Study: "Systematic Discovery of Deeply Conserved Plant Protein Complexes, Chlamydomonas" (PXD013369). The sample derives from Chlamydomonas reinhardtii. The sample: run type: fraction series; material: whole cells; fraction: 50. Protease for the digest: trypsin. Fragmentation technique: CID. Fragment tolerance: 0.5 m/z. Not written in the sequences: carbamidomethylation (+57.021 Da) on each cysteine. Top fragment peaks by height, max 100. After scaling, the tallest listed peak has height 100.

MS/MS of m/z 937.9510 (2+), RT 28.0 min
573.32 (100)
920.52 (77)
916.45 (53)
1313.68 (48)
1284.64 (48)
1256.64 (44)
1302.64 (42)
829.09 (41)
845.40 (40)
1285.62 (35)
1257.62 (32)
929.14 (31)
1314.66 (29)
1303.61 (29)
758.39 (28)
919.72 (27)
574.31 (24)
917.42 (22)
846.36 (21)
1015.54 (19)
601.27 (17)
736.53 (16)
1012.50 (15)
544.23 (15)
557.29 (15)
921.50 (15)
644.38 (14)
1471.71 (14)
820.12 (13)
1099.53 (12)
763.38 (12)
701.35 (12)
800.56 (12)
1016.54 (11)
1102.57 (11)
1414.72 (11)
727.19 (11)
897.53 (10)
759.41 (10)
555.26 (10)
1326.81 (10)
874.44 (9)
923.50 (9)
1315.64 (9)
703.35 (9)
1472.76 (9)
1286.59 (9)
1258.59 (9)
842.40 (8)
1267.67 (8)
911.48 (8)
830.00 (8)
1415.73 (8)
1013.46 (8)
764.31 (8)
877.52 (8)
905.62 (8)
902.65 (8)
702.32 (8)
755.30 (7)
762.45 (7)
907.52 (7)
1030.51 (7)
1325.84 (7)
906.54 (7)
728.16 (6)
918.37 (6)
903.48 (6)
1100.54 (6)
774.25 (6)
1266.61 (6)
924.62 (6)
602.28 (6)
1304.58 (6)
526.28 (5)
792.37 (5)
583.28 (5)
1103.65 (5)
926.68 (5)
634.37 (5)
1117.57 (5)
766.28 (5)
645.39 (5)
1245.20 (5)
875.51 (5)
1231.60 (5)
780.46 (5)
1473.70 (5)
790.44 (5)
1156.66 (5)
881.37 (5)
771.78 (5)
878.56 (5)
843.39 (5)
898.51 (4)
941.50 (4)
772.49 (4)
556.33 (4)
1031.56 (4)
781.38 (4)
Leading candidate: AFGGAGTGPGSVASGGAPGSGGAK
Confidence: high
Calculated mass: 1873.8919 Da
Error: -2.3 ppm
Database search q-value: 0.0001
Protein's organism: Chlamydomonas reinhardtii
Observed mass: 1873.887 Da
Fragment annotation:
mz,ion
573.32,y7
916.45,y12
1313.68,y17
1284.64,b17-18
1256.64,y16
1302.64,b17
829.09,y22^2
845.40,y11
1285.62,b17-18 M+1
1257.62,y16 M+1
929.14,precursor-18^2
1314.66,y17 M+1
1303.61,b17 M+1
758.39,y10
574.31,y7 M+1
917.42,y12 M+1
846.36,y11 M+1
1015.54,y13
601.27,b8-18
736.53,y19^2
1012.50,b13-18
544.23,b7-18
644.38,y8
1471.71,y19
1099.53,b14-18
701.35,y9
800.56,y21^2
1016.54,y13 M+1
1102.57,y14
1414.72,y18
759.41,y10 M+1
555.26,y7-18
1472.76,y19 M+1
842.40,b11-18
1415.73,y18 M+1
1013.46,b13-18 M+1
755.30,b10-18
1030.51,b13
1100.54,b14-18 M+1
1103.65,y14 M+1
1117.57,b14
645.39,y8 M+1
1231.60,b16
941.50,b12-18
1031.56,b13 M+1